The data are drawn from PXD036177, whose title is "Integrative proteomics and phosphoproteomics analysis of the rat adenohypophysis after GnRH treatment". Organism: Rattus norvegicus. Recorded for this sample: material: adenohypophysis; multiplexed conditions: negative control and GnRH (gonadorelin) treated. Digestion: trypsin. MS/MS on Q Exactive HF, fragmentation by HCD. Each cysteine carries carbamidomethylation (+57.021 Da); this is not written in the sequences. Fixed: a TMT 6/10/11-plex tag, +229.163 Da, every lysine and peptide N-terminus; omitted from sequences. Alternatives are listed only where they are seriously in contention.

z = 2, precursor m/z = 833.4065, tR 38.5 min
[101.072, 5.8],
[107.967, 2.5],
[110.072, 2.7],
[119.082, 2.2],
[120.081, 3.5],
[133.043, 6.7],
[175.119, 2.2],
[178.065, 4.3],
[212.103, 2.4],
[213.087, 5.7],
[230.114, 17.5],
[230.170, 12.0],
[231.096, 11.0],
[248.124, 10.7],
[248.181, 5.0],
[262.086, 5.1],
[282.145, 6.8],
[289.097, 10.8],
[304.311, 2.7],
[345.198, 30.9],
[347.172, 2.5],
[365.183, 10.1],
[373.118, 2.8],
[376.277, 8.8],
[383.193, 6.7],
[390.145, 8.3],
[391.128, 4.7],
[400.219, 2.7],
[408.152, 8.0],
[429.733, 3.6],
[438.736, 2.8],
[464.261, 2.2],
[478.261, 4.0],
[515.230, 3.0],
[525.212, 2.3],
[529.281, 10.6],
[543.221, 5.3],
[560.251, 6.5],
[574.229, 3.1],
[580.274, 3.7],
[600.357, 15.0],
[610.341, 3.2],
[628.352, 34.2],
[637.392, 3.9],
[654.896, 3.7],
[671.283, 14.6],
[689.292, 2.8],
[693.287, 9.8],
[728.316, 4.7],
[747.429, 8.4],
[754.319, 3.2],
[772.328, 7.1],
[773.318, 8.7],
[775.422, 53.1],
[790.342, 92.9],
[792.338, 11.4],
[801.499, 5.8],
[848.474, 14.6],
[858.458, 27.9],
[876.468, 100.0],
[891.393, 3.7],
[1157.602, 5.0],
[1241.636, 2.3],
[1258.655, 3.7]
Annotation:
248.124 y2 +QT
408.152 y3 +C
693.287 y6 +PST
790.342 y7 +P
891.393 y8 +T
345.198 b1 +D
529.281 b3 +PS
628.352 b4 +V
775.422 b5 +F
876.468 b6 +T
1157.602 b9 +PPS
1258.655 b10 +T
230.114 y2-18
231.096 y2-17
390.145 y3-18
391.128 y3-17
772.328 y7-18
773.318 y7-17
610.341 b4-18
858.458 b6-18
600.357 a4
747.429 a5
848.474 a6
262.086 internal-TC
282.145 internal-PPS
289.097 internal-CQ
383.193 internal-TPPS
543.221 internal-PPSTC
574.229 internal-PSTCQ
671.283 internal-PPSTCQ
101.072 Q immonium
120.081 F immonium
133.043 C(cam) immonium
230.170 cleaved tag
Hits:
- DPSVFTPPSTCQT 99%
Modifications: only the fixed ones
Molecular formula: C69[13C]4H113N16[15N]O25S
Precursor mass error: +3.9 ppm
Explained intensity: 82%
Bonds covered: 9 of 12
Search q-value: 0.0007
Source protein: Mammalian ependymin-related protein 1 (Epdr1, Q5XII0)
Protein's organism: Rattus norvegicus
Peptide ends: one end was not made by the enzyme